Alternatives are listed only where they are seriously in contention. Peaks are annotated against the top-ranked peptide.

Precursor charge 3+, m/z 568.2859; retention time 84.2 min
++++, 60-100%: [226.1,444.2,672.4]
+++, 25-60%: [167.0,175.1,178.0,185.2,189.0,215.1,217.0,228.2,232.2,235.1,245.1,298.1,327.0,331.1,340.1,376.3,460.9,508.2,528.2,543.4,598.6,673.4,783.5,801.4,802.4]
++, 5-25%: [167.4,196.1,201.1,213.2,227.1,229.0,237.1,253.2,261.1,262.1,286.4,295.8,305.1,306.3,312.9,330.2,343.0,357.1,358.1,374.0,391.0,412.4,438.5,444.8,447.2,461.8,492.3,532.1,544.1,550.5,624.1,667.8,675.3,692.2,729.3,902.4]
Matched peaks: 175.1 [y1+ +R]; 232.2 [y2+ +G]; 331.1 [y3+ +V]; 444.2 [y4+ +I]; 543.4 [y5+ +V]; 672.4 [y6+ +E]; 801.4 [y7+ +E]; 262.1 [b2+ +FN]; 692.2 [b5+ +EWD]; 902.4 [b7+ +PL]; 245.1 [b2-NH3+]
Top candidate: FNEWDPLEEVIVGR (confidence 99%)
Mods: none | Chemical formula: C78H115N19O24 | Theoretical neutral mass: 1701.8362 Da | Error: -0.2 ppm | Intensity explained: 26% | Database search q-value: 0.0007 | Termini: one end was not made by the enzyme | Stretches of unproven order: F1-N2, E3-D5, P6-L7

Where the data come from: Proteolytic enzyme: trypsin. Fragmented by HCD. Fragments were measured at unit resolution, so match them within 0.5 m/z.